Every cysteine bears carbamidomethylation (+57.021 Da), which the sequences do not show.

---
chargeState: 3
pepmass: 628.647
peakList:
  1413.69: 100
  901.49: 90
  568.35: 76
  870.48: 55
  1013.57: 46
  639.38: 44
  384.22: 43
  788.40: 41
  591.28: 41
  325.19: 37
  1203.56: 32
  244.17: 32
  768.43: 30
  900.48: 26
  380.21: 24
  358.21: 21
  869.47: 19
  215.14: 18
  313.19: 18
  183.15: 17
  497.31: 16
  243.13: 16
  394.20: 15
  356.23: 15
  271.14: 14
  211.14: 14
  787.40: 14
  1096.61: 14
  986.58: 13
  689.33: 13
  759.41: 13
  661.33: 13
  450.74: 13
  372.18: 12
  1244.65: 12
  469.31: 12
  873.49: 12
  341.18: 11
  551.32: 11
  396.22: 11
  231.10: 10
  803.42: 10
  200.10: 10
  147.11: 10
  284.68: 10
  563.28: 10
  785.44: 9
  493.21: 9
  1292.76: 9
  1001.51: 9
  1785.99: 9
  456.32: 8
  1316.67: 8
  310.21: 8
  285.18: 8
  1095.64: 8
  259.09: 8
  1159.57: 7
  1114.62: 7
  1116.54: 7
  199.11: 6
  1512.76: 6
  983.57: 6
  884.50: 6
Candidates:
* IEEVPLSDAFKETYDK | 0.90
Mods: none; Chemical formula: C85H130N18O30; Monoisotopic mass: 1882.9200 Da; Share of listed intensity explained: 16%
Annotation: {"1413.69": "y(12)", "1203.56": "y(10)", "215.14": "a(2)", "243.13": "b(2)", "372.18": "b(3)", "147.11": "y(1)", "1001.51": "y(8)", "1512.76": "y(13)"}

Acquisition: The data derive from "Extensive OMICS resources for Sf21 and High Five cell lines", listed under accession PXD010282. The study's record names Spodoptera frugiperda and Trichoplusia ni. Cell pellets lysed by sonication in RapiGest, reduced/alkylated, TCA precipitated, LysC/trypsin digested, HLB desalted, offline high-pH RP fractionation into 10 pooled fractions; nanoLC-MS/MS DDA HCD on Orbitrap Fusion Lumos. Recorded for this sample: strain: High Five; material: cells; extract: tryptic peptides, high pH reversed-phase prefractionated; method: MaxQuant Andromeda peak list, HCD FTMS. Peptides were produced with trypsin as the protease. Fragments with a clear isotope pattern were recalculated as singly charged ions.